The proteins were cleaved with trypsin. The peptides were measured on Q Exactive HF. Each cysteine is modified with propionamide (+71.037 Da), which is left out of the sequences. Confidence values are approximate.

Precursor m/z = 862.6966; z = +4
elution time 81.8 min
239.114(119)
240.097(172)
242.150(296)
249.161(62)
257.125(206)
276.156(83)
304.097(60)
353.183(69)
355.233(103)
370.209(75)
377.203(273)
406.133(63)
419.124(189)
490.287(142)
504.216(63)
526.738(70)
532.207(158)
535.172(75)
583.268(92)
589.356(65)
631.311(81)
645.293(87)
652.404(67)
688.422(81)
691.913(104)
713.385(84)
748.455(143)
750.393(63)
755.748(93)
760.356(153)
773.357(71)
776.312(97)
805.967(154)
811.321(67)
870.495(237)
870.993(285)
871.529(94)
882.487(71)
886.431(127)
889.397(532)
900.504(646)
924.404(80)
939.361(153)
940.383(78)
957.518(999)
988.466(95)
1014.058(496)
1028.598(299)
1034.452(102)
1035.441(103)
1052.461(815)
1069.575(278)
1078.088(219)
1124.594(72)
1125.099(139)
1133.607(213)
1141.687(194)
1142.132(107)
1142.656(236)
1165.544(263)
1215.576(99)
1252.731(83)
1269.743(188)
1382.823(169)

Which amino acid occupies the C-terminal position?
It is lysine (K).

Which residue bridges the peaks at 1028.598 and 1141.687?
With a residue mass of 113.084, leucine or isoleucine (L/I) matches the gap of 113.089.

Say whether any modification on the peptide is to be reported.
Yes, the peptide has oxidation on M4.

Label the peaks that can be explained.
y2 +EK (276.156); y3 +T (377.203); y4 +I (490.287); y5 +V (589.356); y6 +V (688.422); y8 +PD (900.504); y9 +K (1028.598); y10 +L (1141.687); y11 +Q (1269.743); y12 +I (1382.823); y12^2 (691.913); y13^2 +I (748.455); y14^2 +D (805.967); y15^2 +E (870.495); y16^2 +C (957.518); y17^2 +L (1014.058); y18^2 +Q (1078.088); b3 +ILQ (355.233); b5 +M[Oxidation]E (631.311); b6 +E (760.356); b7 +E (889.397); b8 +Y (1052.461); b9 +I (1165.544); y8-H2O (882.487); y18-NH3^2 (1069.575); y19-NH3^2 (1133.607); b8-CH4SO (988.466); b8-H2O (1034.452); b8-NH3 (1035.441); LQ internal (242.150); QQ internal (257.125); CE internal (304.097); IQQ internal (370.209); CED internal (419.124); LCED internal (532.207); M[Oxidation]EEE internal (535.172); y15^2+i (870.993)

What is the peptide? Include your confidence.
- ILQM[Oxidation]EEEYIQQLCEDIIQLKPDVVITEK: 99%

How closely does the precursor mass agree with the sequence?
Calculated m/z 862.6964 implies an error of +0.2 ppm.

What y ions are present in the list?
y2, y3, y4, y5, y6, y8, y9, y10, y11, y12, y13, y14, y15, y16, y17 and y18.